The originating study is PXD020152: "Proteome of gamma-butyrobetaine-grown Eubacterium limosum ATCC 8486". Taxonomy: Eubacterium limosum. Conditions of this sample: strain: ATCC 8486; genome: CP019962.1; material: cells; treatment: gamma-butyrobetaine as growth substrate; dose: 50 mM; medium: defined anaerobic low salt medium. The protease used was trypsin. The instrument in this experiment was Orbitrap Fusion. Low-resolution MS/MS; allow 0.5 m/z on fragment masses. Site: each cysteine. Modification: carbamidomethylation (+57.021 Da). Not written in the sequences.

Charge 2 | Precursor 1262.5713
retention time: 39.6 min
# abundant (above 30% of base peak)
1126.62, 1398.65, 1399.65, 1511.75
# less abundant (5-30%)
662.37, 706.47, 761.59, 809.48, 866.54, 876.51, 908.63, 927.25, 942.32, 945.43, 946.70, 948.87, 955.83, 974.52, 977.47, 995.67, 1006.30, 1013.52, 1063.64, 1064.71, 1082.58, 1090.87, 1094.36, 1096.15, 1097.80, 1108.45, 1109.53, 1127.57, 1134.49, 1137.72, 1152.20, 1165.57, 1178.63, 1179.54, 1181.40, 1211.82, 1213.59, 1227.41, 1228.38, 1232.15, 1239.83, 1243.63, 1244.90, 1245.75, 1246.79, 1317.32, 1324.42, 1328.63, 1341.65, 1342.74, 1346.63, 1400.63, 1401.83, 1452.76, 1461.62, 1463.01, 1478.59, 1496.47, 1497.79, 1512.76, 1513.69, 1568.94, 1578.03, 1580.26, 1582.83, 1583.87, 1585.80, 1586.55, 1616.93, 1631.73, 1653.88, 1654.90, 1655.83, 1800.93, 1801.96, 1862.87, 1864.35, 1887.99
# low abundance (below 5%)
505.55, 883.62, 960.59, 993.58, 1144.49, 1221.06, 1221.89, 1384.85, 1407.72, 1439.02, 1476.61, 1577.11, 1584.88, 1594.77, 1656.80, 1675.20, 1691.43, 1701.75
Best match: YSEAAN[+0.9840]SFAALGYDGMNVMAEAIK - 0.90
PTMs: deamidation on N6 | Molecular formula: C110H166N26O38S2 | Theoretical neutral mass: 2523.1298 Da | Intensity explained: 49% | Precursor neutral mass: 2523.128 Da | Order taken from the database: Y1-S2, E3-N6, G15-N17, M19-K24
Fragment ions: 761.59 = y7, 1063.64 = y10, 1178.63 = y11, 1341.65 = y12, 1398.65 = y13, 1511.75 = y14, 1582.83 = y15, 1653.88 = y16, 1800.93 = y17, 1887.99 = y18, 1137.72 = y22++, 942.32 = b9, 1013.52 = b10, 1126.62 = b11, 1346.63 = b13, 1461.62 = b14, 1862.87 = b18, 706.47 = b7-H2O, 1108.45 = b11-H2O, 1165.57 = b12-H2O, 1328.63 = b13-H2O, 1631.73 = b16-H2O, 1064.71 = y10 isotope, 1127.57 = b11 isotope, 1179.54 = y11 isotope, 1342.74 = y12 isotope, 1399.65 = y13 isotope, 1512.76 = y14 isotope, 1654.90 = y16 isotope, 1801.96 = y17 isotope